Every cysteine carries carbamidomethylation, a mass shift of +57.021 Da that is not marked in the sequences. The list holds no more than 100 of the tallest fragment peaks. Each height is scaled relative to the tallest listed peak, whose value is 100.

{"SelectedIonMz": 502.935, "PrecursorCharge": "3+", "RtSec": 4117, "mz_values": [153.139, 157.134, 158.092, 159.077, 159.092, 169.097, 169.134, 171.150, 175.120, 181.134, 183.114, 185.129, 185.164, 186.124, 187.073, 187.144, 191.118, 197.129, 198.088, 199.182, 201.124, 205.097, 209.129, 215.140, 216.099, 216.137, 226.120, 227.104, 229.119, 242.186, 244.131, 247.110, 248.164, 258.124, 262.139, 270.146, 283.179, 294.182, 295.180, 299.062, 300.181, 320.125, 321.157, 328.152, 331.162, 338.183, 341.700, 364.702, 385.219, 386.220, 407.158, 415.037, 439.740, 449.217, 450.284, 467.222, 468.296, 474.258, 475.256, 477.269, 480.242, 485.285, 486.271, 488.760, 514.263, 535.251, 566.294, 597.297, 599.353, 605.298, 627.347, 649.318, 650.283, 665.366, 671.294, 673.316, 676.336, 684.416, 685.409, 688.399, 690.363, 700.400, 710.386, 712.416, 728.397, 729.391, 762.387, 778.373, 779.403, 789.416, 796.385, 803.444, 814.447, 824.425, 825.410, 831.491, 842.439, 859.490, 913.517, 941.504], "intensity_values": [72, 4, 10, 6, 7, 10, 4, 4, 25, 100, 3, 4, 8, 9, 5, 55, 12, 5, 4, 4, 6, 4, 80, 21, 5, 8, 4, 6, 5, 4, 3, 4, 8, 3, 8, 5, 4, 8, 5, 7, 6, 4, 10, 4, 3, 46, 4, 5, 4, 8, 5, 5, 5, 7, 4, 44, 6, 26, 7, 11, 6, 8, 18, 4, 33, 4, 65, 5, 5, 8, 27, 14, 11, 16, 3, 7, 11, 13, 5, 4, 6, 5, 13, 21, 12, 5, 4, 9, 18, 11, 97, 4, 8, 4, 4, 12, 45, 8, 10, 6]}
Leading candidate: LRDELTNVVEYR - almost certain, 99%
PTMs: none
Elemental formula: C65H107N19O22
Calculated mass: 1505.7838 Da
Share of listed intensity explained: 34%
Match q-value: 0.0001
Source protein: Lipase (A0A8R2R965)
Protein's organism: Bombyx mori
Residues the ladder does not order: L1-D3
Annotated peaks:
- 158.092: y1-NH3
- 175.120: y1
- 321.157: y2-NH3
- 338.183: y2
- 364.702: b6++
- 385.219: b3
- 449.217: y3-H2O
- 467.222: y3
- 486.271: a4
- 488.760: y8-NH3++
- 514.263: b4
- 566.294: y4
- 599.353: a5
- 627.347: b5
- 665.366: y5
- 700.400: a6
- 710.386: b6-H2O
- 728.397: b6
- 762.387: y6-NH3
- 779.403: y6
- 814.447: a7
- 824.425: b7-H2O
- 825.410: b7-NH3
- 842.439: b7
- 913.517: a8
- 941.504: b8
Apparently also in the isolation window: TLIAMPETK (2+), giving b2 215.140, y4 474.258, y5 605.298, y6 676.336, y7 789.416

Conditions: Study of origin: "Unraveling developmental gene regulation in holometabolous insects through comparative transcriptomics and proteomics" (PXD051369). In terms of species, the sample is from Bombyx mori. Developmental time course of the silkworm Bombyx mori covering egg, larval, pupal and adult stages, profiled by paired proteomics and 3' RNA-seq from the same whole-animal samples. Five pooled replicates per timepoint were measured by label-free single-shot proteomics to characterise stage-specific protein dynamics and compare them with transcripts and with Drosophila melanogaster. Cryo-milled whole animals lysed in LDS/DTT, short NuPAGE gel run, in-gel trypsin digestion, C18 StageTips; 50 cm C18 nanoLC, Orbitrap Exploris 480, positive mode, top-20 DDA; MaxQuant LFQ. The sample: material: whole animal; time: egg, freshly laid (white); stage: egg. The peptides come from proteins digested with trypsin. Fragment spectra were generated by HCD and measured on Orbitrap Exploris 480.